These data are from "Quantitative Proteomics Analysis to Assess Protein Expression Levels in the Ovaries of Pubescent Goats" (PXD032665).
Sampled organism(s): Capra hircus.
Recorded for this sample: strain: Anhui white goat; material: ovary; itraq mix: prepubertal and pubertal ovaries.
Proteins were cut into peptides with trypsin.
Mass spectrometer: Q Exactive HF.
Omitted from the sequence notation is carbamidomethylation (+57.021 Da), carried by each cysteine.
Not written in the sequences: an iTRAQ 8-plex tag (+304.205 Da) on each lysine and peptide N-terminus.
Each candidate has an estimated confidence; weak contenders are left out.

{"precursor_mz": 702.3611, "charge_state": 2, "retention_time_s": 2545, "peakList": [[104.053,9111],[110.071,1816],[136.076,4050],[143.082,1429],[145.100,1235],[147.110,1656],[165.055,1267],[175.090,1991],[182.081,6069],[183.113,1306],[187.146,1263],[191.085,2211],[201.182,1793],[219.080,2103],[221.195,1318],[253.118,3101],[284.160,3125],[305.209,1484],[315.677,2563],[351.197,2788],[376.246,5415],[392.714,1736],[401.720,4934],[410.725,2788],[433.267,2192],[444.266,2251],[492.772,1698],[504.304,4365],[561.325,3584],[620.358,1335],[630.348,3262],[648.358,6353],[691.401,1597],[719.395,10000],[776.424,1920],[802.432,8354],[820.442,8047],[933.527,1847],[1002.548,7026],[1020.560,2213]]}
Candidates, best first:
1) AGAGSATLSMAY: secure, 99%
PTMs: only the fixed ones
Molecular formula: C53[13C]7H98N15[15N]O20S
Precursor error: +0.5 ppm
Backbone bonds with an ion: 11 of 11
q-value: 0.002
Protein match: Malate dehydrogenase (MDH2, A0A8C2S6Z1)
Protein's organism: Capra hircus
Neutral mass: 1402.708 Da
Peptide ends: one end was not made by the enzyme
Annotation: 104.05 immonium M; 136.08 immonium Y; 182.08 y1+; 191.09 internal-SM-CO; 219.08 internal-SM; 253.12 y2+; 305.21 intact tag; 376.25 b1+; 433.27 b2+; 504.30 b3+; 561.33 b4+; 630.35 b5-H2O+; 648.36 b5+; 691.40 a6+; 719.40 b6+; 802.43 b7-H2O+; 820.44 b7+; 933.53 b8+; 1002.55 b9-H2O+; 1020.56 b9+